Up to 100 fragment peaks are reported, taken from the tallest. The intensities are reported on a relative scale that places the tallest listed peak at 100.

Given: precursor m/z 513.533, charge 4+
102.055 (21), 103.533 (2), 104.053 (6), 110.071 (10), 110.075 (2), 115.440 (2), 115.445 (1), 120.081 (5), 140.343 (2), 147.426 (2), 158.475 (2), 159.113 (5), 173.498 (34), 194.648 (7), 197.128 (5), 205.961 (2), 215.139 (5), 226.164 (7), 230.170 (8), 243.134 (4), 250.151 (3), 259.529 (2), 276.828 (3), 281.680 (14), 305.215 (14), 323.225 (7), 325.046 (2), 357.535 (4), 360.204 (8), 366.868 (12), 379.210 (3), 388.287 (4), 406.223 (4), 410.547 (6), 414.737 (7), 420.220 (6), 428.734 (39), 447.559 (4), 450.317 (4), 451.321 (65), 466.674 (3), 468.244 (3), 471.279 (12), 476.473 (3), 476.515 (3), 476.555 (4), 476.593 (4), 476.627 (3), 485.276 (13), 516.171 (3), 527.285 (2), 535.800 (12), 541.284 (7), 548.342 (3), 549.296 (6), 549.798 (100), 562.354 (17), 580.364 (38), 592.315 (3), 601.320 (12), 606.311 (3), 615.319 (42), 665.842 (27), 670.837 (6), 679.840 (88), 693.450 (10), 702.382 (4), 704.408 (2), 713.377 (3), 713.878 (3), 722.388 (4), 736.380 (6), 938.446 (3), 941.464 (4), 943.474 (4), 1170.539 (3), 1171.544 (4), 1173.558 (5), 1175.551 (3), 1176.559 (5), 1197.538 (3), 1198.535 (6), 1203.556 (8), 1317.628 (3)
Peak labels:
m/z 451.321: y1 +K(tmtpro)
m/z 226.164: y1²⁺
m/z 580.364: y2 +E
m/z 693.450: y3 +L
m/z 360.204: b3²⁺ +(tmtpro)-ERE
m/z 428.734: b4²⁺ +H
m/z 485.276: b5²⁺ +L
m/z 549.798: b6²⁺ +E
m/z 366.868: b6³⁺
m/z 615.319: b7²⁺ +M
m/z 410.547: b7³⁺
m/z 679.840: b8²⁺ +E
m/z 736.380: b9²⁺ +L
m/z 562.354: y2-H2O
m/z 281.680: y2-H2O²⁺
m/z 702.382: b3-NH3
m/z 420.220: b4-NH3²⁺
m/z 541.284: b6-NH3²⁺
m/z 606.311: b7-H2O²⁺
m/z 670.837: b8-H2O²⁺
m/z 215.139: int. LE-CO
m/z 243.134: int. LE
m/z 102.055: E immonium
m/z 104.053: M immonium
m/z 110.071: H immonium
m/z 305.215: cleaved tag
Candidates, best first:
  (tmtpro)-EREHLEMELEK(tmtpro), confident, 99%
Modified residues: a TMTpro tag on the N-terminus and a TMTpro tag on K11
Theoretical neutral mass: 2050.1014 Da
Bond coverage: 8 of 10
Precursor neutral mass: 2050.103 Da
Stretches of unproven order: E1-E3

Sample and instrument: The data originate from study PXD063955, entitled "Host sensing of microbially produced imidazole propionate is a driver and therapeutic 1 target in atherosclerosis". Sample: Mus musculus. Proteolytic enzyme: trypsin. Mass spectrometer: Orbitrap Fusion. Fragmentation method: HCD.